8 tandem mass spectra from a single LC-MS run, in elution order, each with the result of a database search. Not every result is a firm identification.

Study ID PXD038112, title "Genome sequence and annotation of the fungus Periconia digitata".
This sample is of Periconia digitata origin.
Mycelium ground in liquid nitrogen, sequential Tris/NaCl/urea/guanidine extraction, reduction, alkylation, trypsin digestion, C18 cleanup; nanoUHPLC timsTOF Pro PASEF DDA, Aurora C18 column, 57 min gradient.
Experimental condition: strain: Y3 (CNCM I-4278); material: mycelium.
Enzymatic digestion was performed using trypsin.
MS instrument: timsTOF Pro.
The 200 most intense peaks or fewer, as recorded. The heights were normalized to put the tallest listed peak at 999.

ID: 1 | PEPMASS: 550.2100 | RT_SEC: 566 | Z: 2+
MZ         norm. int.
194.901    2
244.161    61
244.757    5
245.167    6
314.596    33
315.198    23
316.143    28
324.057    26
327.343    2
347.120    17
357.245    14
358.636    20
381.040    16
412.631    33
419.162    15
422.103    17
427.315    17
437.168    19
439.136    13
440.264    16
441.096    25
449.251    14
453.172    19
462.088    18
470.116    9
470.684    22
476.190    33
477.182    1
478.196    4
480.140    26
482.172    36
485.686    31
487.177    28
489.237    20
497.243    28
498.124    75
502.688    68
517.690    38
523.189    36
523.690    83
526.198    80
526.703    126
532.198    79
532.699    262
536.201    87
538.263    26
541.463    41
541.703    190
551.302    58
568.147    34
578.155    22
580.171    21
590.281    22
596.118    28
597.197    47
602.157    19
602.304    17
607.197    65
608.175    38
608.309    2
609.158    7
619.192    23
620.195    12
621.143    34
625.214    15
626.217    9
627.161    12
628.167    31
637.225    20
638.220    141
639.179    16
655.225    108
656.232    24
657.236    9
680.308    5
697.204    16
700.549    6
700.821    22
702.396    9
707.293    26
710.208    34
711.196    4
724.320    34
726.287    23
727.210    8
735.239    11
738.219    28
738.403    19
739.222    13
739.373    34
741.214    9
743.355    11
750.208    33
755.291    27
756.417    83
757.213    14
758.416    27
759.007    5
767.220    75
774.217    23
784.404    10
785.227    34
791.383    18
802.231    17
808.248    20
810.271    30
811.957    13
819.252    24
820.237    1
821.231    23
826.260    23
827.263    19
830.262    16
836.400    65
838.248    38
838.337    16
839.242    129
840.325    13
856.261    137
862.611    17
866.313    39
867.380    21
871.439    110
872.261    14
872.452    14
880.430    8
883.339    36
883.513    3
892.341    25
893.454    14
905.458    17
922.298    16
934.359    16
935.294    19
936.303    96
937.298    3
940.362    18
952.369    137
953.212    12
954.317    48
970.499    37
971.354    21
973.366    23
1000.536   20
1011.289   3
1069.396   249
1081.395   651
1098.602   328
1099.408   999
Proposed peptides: no confident match

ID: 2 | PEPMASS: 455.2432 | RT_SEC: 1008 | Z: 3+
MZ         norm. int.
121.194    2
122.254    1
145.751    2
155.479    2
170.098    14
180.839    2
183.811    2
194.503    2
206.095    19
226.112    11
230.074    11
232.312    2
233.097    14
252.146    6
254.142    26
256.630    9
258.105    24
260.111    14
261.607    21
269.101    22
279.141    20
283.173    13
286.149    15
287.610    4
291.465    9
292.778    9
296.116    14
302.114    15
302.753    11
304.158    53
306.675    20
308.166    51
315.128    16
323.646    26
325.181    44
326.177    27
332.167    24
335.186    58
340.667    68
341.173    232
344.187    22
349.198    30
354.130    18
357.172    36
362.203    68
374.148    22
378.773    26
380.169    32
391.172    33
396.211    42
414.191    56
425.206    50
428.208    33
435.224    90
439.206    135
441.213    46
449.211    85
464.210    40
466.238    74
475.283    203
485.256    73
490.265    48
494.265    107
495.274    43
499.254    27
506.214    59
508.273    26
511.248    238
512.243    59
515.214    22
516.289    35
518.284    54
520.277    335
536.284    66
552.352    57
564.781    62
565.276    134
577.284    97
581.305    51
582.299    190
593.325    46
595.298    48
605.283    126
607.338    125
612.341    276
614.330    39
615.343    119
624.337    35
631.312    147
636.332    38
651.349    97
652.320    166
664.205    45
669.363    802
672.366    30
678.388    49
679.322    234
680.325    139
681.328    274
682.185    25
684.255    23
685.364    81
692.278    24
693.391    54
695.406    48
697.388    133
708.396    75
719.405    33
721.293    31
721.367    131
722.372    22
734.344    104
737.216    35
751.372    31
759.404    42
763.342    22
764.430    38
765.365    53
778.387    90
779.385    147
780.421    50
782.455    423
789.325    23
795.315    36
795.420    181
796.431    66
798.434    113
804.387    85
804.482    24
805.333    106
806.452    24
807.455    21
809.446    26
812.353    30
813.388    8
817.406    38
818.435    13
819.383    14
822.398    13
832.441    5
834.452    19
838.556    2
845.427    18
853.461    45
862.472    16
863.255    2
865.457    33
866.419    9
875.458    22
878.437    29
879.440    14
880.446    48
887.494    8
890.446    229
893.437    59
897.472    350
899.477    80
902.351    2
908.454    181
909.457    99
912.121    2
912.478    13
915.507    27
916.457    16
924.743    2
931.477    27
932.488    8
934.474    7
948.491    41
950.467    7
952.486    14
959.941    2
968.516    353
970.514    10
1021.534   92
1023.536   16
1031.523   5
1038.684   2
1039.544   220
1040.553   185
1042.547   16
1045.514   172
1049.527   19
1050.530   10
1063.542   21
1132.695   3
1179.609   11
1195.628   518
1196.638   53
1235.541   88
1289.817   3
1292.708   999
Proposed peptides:
1. APGVAADIGHINTK (confidence 99%)
PTMs: none
Molecular formula: C59H98N18O19
From protein: Malate dehydrogenase (PDIGIT_LOCUS4248, A0A9W4UA77)
Fragment annotation: 1292.708 y13 | 669.363 y6 | 1195.628 y12 | 782.455 y7 | 968.516 y9 | 897.472 y8 | 520.277 y10^2 | 612.341 y5 | 511.248 internal-PGVAAD | 1039.544 y10 | 475.283 y4 | 582.299 b7 | 1040.553 y10 M+1 | 651.349 y6-H2O | 1021.534 y10-H2O | 466.238 internal-HINT | 362.203 y3 | 335.186 y6^2 | 1196.638 y12 M+1 | 880.446 y8-NH3 | 325.181 b4 | 764.430 y7-H2O | 357.172 internal-VAAD | 326.177 y6-H2O^2 | 258.105 internal-AAD | 344.187 y3-H2O | 306.675 y5^2

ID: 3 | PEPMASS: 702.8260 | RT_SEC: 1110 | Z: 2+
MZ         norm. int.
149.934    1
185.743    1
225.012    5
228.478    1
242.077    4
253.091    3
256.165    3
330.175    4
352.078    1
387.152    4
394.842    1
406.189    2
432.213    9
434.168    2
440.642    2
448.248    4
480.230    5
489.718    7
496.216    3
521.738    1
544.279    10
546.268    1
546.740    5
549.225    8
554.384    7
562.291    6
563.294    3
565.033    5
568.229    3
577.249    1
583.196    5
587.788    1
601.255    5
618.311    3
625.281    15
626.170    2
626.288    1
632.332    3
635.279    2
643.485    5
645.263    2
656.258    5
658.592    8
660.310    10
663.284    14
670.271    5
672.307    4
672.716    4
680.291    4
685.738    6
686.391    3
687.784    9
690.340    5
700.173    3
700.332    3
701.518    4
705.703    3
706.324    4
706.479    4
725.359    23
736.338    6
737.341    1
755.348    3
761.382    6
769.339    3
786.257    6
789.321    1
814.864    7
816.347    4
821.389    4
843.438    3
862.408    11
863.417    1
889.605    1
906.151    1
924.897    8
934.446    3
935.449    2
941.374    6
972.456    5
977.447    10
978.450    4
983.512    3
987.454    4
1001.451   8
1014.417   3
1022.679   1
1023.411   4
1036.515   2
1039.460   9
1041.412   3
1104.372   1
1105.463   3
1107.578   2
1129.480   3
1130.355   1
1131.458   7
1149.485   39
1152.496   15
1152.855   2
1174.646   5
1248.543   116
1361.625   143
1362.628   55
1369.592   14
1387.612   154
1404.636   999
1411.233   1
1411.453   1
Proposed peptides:
1. (carb)-IVGDDHYNTATR (confidence 40%)
Fragment annotation: 1248.543 y11 | 1149.485 y10 | 725.359 y6 | 862.408 y7 | 977.447 y8 | 544.279 y5-H2O | 562.291 y5 | 546.740 y9^2 | 448.248 y4 | 680.291 b6 | 330.175 y3-NH3 | 978.450 y8 M+1 | 256.165 b2 | 1129.480 b10 | 563.294 y5 M+1 | 1041.412 b9-NH3 | 863.417 y7 M+1

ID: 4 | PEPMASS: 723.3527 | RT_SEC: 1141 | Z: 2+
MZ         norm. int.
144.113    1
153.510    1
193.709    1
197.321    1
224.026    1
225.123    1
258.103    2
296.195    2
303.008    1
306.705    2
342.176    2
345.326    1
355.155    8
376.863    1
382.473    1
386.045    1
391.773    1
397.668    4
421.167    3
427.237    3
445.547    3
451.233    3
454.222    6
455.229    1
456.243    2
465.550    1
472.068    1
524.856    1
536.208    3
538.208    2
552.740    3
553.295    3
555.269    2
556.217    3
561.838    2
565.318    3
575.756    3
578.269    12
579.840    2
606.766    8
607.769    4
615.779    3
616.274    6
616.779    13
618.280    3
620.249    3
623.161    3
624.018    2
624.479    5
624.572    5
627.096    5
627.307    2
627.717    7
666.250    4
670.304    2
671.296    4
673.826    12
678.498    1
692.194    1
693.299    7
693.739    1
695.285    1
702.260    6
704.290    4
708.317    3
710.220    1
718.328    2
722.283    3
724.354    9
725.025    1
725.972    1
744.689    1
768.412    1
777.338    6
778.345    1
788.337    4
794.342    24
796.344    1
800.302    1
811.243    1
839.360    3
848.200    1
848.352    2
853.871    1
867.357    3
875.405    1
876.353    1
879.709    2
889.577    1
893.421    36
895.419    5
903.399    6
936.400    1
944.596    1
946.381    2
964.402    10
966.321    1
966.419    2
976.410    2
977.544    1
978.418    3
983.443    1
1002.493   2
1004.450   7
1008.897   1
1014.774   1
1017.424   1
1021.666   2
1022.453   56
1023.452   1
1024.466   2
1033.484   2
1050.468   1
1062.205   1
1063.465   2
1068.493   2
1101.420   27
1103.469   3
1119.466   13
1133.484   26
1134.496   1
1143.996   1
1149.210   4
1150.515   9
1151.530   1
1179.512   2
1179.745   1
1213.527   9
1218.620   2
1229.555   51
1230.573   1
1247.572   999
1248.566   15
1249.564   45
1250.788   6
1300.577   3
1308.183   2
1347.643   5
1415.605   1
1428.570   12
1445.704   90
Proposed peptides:
1. VVPQEVTDMYHK (confidence 99%)
PTMs: none
Molecular formula: C64H100N16O20S
From protein: Transketolase (PDIGIT_LOCUS14142, A0A9W4XQW2)
Fragment annotation: 1247.572 y10 | 1445.704 p | 1022.453 y8 | 1229.555 y10-H2O | 893.421 y7 | 1133.484 y9-NH3 | 794.342 y6 | 1248.566 y10 M+1 | 578.269 y4 | 673.826 y11^2 | 1150.515 y9 | 1004.450 y8-H2O | 693.299 y5 | 615.779 y10-NH3^2 | 575.756 y9^2 | 553.295 b5 | 296.195 b3 | 670.304 internal-PQEVTD | 875.405 y7-H2O | 1134.496 y9-NH3 M+1 | 1023.452 y8 M+1

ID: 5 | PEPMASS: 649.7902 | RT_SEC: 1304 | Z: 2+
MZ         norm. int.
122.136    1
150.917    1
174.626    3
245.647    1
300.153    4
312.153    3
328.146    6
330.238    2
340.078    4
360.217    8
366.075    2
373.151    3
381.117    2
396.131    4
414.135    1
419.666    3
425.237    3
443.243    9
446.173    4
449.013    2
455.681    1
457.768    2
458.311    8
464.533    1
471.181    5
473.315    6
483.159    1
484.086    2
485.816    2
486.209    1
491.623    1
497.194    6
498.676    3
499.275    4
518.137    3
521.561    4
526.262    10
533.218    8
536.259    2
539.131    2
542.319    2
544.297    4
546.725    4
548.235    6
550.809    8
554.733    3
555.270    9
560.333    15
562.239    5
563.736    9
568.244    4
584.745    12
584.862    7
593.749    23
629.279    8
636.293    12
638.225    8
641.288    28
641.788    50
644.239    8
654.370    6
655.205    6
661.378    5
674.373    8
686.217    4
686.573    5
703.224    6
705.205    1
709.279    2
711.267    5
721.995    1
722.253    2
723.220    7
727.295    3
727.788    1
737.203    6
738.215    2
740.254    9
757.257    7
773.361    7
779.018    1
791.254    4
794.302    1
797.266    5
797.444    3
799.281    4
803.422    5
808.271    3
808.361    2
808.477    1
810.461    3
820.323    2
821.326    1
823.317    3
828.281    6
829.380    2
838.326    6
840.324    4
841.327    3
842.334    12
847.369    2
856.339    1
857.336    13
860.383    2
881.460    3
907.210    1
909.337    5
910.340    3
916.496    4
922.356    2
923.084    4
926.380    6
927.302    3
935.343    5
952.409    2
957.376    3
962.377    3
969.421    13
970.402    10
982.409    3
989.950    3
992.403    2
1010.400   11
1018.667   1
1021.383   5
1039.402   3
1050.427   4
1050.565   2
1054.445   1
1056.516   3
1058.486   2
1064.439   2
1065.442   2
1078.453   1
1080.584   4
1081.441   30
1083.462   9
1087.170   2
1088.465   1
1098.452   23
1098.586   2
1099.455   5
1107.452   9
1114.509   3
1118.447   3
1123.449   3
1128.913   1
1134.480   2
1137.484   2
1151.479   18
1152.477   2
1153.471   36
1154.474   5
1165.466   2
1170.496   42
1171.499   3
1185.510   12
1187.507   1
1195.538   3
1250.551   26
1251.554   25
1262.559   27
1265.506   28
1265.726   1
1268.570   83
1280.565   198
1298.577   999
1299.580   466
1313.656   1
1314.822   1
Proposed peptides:
1. ISELENSLAAAK, carrying an iron(III) ion in place of three protons (+52.911 Da) at an undetermined site (confidence 40%)
Fragment annotation: 1298.577 p | 1299.580 p M+1 | 1081.441 b10 | 641.288 p-NH3^2 | 1098.452 y10 | 560.333 y6 | 969.421 y9 | 1185.510 y11 | 584.745 y11-NH3^2 | 1010.400 b9 | 443.243 b4 | 674.373 y7 | 360.217 y4 | 473.315 y5 | 838.326 y8-H2O | 1099.455 y10 M+1 | 312.153 b3-H2O | 419.666 y8-H2O^2 | 982.409 a9 | 808.271 b7-H2O | 425.237 b4-H2O | 1134.480 b11-H2O | 992.403 b9-H2O | 952.409 y9-NH3 | 542.319 y6-H2O | 856.339 y8

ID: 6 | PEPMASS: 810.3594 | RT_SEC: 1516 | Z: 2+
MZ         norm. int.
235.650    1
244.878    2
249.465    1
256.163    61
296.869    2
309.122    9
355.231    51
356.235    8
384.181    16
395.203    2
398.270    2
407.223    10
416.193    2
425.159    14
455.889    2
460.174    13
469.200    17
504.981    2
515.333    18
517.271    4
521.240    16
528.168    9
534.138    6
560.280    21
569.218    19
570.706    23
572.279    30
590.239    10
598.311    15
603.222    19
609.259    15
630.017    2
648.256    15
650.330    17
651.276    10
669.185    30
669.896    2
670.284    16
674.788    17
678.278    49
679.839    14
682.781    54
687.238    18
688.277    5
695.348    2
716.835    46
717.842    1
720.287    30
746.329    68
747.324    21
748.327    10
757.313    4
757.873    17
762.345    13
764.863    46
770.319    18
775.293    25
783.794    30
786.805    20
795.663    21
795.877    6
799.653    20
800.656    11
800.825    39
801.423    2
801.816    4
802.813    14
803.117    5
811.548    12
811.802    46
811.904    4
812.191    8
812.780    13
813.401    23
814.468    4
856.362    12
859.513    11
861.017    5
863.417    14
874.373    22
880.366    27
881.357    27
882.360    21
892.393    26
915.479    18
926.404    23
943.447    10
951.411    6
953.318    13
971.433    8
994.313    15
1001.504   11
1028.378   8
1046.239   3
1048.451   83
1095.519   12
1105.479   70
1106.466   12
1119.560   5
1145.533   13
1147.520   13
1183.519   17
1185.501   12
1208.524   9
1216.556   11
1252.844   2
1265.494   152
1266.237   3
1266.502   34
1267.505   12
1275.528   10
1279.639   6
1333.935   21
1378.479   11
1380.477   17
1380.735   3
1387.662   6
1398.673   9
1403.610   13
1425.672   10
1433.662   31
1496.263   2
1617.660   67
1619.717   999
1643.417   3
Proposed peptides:
1. GVVVC(cam)GPAAMC(cam)DEVR (confidence 85%)
PTMs: carbamidomethylation on C5 and carbamidomethylation on C11
Molecular formula: C65H110N20O22S3
From protein: FAD-binding FR-type domain-containing protein (PDIGIT_LOCUS2295, A0A9W4U6I1)
Fragment annotation: 1619.717 p | 1265.494 y11 | 1048.451 y9 | 1105.479 y10 | 256.163 b3 | 682.781 y12^2 | 355.231 b4 | 678.278 y5 | 1266.502 y11 M+1 | 572.279 b6 | 880.366 y7 | 1267.505 y11 M+2 | 356.235 b4 M+1 | 951.411 y8 | 416.193 internal-VVC(cam)G

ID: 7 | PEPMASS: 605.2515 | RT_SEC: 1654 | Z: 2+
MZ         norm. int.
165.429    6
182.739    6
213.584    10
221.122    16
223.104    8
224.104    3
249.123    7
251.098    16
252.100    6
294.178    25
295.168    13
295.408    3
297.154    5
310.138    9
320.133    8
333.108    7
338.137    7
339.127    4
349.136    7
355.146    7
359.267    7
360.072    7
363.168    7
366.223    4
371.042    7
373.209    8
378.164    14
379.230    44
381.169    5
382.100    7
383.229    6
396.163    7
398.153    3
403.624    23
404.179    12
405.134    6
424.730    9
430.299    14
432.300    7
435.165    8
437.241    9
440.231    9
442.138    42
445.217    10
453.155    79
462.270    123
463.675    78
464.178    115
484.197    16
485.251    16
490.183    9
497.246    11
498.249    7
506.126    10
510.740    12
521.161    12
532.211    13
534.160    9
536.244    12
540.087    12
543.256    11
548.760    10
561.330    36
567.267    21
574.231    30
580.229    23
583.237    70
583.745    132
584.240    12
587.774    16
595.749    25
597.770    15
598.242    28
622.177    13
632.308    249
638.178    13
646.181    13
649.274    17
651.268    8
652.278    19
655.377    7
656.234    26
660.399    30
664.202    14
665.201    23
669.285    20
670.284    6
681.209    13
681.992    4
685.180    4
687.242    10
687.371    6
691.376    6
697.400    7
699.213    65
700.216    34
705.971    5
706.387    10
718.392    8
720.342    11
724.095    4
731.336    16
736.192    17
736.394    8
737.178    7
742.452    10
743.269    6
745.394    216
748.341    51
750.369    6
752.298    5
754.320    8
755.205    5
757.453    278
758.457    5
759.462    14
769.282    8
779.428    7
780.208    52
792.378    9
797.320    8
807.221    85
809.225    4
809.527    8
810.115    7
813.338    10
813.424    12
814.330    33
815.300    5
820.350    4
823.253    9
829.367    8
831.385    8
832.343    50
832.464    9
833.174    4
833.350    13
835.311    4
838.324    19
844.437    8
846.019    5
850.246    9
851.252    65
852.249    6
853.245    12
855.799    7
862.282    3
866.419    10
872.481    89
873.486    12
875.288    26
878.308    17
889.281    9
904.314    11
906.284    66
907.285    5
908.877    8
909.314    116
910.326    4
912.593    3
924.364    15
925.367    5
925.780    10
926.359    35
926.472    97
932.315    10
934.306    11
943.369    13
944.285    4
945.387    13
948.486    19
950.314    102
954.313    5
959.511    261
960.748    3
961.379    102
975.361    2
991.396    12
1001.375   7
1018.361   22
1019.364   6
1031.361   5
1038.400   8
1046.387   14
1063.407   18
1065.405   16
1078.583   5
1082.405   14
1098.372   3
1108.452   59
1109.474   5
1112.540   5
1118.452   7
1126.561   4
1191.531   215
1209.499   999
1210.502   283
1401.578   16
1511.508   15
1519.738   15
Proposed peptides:
1. TFEYADAVIK with an iron(III) ion in place of three protons (+52.911 Da) (unlocalised) (confidence 40%)
Fragment annotation: 1209.499 p | 1210.502 p M+1 | 961.379 y8 | 950.314 b8 | 851.252 b7 | 1108.452 y9 | 780.208 b6 | 832.343 y7 | 814.330 y7-H2O | 598.242 y5 | 580.229 y5-H2O | 669.285 y6 | 1063.407 b9 | 430.299 y4 | 378.164 b3 | 943.369 y8-H2O | 833.350 y7 M+1 | 932.315 b8-H2O | 823.253 a7 | 651.268 y6-H2O | 359.267 y3 | 249.123 b2 | 670.284 y6 M+1 | 852.249 b7 M+1

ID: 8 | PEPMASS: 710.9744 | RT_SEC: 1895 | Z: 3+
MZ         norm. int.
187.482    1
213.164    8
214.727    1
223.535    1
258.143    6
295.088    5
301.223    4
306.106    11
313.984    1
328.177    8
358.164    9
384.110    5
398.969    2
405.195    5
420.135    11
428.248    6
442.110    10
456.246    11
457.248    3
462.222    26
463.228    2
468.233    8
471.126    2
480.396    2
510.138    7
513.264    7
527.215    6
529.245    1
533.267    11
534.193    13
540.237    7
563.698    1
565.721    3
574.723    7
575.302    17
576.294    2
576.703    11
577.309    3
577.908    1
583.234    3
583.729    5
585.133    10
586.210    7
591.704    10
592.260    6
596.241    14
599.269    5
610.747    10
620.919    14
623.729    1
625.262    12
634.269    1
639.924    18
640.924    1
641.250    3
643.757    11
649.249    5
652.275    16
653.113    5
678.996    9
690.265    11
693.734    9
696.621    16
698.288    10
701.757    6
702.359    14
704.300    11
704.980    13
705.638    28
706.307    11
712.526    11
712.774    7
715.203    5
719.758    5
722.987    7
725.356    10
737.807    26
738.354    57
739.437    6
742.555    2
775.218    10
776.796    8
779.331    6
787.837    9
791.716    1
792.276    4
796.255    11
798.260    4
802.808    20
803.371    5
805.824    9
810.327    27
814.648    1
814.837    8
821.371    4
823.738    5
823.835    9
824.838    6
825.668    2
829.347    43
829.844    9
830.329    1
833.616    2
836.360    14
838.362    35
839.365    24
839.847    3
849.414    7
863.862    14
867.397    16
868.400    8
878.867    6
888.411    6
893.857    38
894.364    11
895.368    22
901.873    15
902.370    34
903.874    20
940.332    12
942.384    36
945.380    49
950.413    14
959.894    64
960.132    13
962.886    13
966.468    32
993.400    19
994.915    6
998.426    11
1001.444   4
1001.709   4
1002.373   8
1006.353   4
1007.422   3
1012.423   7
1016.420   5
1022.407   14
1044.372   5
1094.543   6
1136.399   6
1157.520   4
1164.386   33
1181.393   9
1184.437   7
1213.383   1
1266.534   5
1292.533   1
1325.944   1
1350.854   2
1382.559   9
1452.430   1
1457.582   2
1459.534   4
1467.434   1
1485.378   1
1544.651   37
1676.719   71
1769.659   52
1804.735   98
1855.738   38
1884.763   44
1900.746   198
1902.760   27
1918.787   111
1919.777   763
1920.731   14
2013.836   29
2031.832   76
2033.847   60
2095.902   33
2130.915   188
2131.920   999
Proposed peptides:
1. VIDQGGSPMVQVEYLGEEK with an iron(III) ion in place of three protons (+52.911 Da) (unlocalised) (confidence 90%)
From protein: non-chaperonin molecular chaperone ATPase (PDIGIT_LOCUS2044, A0A9W4U319)
Fragment annotation: 1900.746 y17-H2O | 2130.915 p | 1918.787 y17 | 2031.832 y18 | 959.894 y17^2 | 738.354 y6 | 829.347 y15-H2O^2 | 1855.738 b17 | 893.857 y16-NH3^2 | 838.362 y15^2 | 902.370 y16^2 | 966.468 b10-H2O | 2013.836 y18-H2O | 737.807 y12^2 | 462.222 y4 | 575.302 y5 | 867.397 b9-H2O | 704.980 p-H2O^3 | 456.246 b4 | 894.364 y16-NH3^2 M+1 | 829.844 y15-H2O^2 M+1 | 868.400 b9-H2O M+1 | 1002.373 y8-NH3 | 513.264 b5 | 428.248 a4 | 258.143 y2-H2O | 1094.543 b11-H2O | 1016.420 y18^2 | 405.195 y3 | 565.721 y9-NH3^2 | 457.248 b4 M+1 | 1007.422 y18-H2O^2 | 1457.582 y12-NH3 | 463.228 y4 M+1